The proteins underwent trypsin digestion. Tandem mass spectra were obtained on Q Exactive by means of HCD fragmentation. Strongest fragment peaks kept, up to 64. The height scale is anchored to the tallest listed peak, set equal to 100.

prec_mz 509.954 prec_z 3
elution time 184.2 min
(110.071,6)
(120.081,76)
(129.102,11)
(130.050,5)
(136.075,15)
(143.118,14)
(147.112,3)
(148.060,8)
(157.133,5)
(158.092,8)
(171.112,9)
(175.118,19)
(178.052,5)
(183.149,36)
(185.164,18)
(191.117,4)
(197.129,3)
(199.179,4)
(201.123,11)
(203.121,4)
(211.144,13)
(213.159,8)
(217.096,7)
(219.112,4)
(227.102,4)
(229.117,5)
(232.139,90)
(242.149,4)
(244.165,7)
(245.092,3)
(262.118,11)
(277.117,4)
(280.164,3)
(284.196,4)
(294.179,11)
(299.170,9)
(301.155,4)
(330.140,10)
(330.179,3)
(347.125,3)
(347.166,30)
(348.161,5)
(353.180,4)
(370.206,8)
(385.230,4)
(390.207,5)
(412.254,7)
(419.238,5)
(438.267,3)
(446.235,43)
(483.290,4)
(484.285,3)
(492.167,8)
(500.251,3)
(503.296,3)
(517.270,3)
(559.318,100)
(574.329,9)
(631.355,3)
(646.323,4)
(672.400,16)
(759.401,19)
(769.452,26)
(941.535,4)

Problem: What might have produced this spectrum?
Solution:
1. LGIQAFEPILVDGR - firm

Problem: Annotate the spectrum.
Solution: y1 at 175.118, y2 at 232.139, y3 at 347.166, y4 at 446.235, y5 at 559.318, y5²⁺ at 280.164, y6 at 672.400, y7 at 769.452, y7²⁺ at 385.230, b2 at 171.112, b3 at 284.196, b4 at 412.254, b5 at 483.290, b7 at 759.401, y1-NH3 at 158.092, y3-NH3 at 330.140, a2 at 143.118, int(PI-CO) at 183.149, int(LV-CO) at 185.164, int(AF-CO) at 191.117, int(PI) at 211.144, int(LV) at 213.159, int(AF) at 219.112, int(EP) at 227.102, int(IQ) at 242.149, int(FE) at 277.117, int(GIQ) at 299.170, int(GIQA) at 370.206, imm(F) at 120.081

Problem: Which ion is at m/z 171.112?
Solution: For m/z 171.112, the assignment is b2: the first 2 residues (LG), charge 1+.

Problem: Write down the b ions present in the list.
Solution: b2, b3, b4, b5 and b7.

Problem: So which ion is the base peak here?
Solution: The ion observed at m/z 559.318 is y5. It represents the last 5 residues (LVDGR), charge 1+.